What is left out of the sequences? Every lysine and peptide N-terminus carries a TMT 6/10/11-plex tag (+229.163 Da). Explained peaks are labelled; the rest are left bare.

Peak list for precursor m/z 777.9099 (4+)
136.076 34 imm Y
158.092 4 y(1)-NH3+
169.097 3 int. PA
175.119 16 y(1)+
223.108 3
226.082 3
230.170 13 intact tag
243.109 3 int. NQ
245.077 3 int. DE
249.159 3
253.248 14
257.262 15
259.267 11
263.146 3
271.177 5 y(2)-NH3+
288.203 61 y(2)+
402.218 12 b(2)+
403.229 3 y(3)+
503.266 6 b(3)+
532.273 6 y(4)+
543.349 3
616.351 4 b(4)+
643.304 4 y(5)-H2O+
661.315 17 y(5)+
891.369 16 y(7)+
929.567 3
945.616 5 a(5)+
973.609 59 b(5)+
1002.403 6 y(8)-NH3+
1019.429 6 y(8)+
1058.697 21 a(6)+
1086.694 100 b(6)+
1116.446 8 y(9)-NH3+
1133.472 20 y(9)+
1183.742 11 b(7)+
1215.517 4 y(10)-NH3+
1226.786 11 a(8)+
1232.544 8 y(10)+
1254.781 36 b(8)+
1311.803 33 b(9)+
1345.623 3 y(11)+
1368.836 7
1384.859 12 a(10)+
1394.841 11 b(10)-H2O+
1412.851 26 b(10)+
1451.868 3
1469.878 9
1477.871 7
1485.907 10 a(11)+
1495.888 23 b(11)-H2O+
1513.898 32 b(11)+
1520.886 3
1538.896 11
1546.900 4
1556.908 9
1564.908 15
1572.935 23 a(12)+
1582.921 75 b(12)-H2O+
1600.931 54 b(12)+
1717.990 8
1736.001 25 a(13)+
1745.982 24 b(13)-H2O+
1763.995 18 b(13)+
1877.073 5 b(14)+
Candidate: GDTIKIPAGTTSYLVNQDDEEDLR [possible, 50%]; or GDTIKLPAGTTSYLVNQDDEEDLR [possible, 50%]
The I/L forms fit the peaks equally well.

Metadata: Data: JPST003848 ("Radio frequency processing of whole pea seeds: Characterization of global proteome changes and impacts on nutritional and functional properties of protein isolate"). Taxonomy: Lathyrus oleraceus subsp. oleraceus. Recorded for this sample: material: seed protein isolate. Proteolytic enzyme: trypsin. Spectrometer: Q Exactive.